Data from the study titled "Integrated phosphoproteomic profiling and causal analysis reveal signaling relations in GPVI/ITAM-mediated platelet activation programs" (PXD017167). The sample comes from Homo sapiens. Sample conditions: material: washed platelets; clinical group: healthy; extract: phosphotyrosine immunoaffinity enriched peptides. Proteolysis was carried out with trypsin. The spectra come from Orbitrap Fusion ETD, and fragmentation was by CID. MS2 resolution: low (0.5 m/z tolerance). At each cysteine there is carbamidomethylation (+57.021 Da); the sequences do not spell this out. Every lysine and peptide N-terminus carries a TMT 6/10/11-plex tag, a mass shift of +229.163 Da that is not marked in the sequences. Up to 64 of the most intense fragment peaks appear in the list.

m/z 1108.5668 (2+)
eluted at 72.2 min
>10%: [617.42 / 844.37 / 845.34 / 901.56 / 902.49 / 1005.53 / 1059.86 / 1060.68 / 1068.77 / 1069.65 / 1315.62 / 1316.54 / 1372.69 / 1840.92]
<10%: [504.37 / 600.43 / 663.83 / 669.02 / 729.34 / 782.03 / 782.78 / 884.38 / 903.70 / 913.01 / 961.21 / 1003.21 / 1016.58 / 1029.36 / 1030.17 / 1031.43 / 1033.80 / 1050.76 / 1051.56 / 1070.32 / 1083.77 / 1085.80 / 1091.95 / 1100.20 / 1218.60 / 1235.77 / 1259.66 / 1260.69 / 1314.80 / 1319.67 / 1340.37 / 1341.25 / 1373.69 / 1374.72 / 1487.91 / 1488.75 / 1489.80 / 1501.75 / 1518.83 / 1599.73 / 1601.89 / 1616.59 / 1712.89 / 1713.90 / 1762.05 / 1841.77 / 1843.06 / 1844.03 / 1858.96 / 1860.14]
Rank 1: QLEEDLY[Phospho]DGQVLQK (very strong)
Calculated mass: 2215.1179 Da
Error: +0.5 ppm
Explained intensity: 38%
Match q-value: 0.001
Protein's organism: Homo sapiens
Measured neutral mass: 2215.119 Da
Peaks accounted for: 901.56 y6, 1315.62 b8, 1316.54 b8 13C, 844.37 b5, 902.49 y6 13C, 1372.69 y9, 1840.92 b13, 617.42 y3, 845.34 b5 13C, 1858.96 y13, 1373.69 y9 13C, 1259.66 y8, 504.37 y2, 1016.58 y7, 1713.90 b12 13C, 729.34 b4, 1841.77 b13 13C, 1712.89 b12, 1860.14 y13 13C, 1260.69 y8 13C